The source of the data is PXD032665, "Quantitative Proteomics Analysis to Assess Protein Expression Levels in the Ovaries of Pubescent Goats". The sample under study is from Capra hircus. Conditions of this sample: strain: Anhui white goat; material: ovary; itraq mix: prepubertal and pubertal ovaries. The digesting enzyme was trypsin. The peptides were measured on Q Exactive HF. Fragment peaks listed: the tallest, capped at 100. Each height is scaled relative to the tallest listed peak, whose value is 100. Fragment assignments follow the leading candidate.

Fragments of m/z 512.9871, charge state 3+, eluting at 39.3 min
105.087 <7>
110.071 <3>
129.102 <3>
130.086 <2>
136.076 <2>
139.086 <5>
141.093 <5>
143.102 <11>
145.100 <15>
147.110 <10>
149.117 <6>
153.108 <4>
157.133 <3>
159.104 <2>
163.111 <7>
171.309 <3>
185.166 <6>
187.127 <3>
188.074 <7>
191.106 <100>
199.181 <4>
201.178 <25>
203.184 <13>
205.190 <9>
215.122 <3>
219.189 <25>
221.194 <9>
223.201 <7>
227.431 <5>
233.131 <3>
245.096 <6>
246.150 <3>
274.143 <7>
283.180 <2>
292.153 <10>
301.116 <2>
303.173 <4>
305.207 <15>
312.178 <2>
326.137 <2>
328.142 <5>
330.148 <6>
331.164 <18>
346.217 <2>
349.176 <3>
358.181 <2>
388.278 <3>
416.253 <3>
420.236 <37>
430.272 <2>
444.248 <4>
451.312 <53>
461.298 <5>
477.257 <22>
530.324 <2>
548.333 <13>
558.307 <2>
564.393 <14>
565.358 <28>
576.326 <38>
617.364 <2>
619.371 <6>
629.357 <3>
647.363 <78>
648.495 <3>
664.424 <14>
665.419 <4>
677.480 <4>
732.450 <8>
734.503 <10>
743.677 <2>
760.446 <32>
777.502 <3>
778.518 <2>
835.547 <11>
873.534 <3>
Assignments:
y1: 451.312
y2: 565.358
y2++: 283.180
y3: 664.424
y4: 777.502
b1: 420.236
b2: 477.257
b3: 576.326
b4: 647.363
b5: 760.446
b6: 873.534
b3-H2O: 558.307
b4-H2O: 629.357
a3: 548.333
a4: 619.371
a5: 732.450
Putative peptide: [iTRAQ8plex]-N[Deamidated]GVALIVNK[iTRAQ8plex] (moderate, 70%); alternatively [iTRAQ8plex]-N[Deamidated]GVAIIVNK[iTRAQ8plex] (very weak, 30%)
The I/L forms fit the peaks equally well.
Observed mass: 1535.939 Da